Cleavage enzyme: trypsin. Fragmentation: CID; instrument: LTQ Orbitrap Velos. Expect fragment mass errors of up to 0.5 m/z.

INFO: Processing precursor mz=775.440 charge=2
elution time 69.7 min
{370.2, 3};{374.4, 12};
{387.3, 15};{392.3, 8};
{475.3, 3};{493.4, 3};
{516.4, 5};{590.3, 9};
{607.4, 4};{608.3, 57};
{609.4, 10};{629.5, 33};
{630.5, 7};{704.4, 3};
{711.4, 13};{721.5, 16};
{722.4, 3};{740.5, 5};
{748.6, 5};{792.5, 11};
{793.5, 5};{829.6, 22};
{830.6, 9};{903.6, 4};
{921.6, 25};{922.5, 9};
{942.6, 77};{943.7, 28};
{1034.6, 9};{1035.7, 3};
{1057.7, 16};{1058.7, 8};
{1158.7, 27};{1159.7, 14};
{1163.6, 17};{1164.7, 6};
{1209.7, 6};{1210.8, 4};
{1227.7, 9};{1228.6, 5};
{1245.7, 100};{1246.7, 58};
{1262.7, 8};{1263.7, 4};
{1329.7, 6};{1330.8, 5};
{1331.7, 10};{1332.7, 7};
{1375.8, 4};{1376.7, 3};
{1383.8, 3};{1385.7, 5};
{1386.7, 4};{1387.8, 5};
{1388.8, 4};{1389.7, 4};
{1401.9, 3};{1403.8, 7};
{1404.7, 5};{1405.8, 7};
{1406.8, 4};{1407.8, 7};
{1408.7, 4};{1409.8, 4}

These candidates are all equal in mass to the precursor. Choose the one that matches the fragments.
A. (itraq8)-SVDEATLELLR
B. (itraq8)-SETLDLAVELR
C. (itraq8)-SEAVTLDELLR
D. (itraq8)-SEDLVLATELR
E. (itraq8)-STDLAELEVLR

Choose E, (itraq8)-STDLAELEVLR.

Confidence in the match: firm, 99%
Fragment matches:
y3-NH3 370.2
y3 387.3
b1 392.3
b2-H2O 475.3
b2 493.4
y4 516.4
b3-H2O 590.3
b3 608.3
b3+i 609.4
y5 629.5
y5+i 630.5
b4-NH3 704.4
b4 721.5
b4+i 722.4
y6-H2O 740.5
b5 792.5
b5+i 793.5
y7 829.6
y7+i 830.6
b6-H2O 903.6
b6 921.6
b6+i 922.5
y8 942.6
y8+i 943.7
b7 1034.6
b7+i 1035.7
y9 1057.7
y9+i 1058.7
y10 1158.7
y10+i 1159.7
b8 1163.6
b8+i 1164.7
b9 1262.7
b9+i 1263.7
b10 1375.8
b10+i 1376.7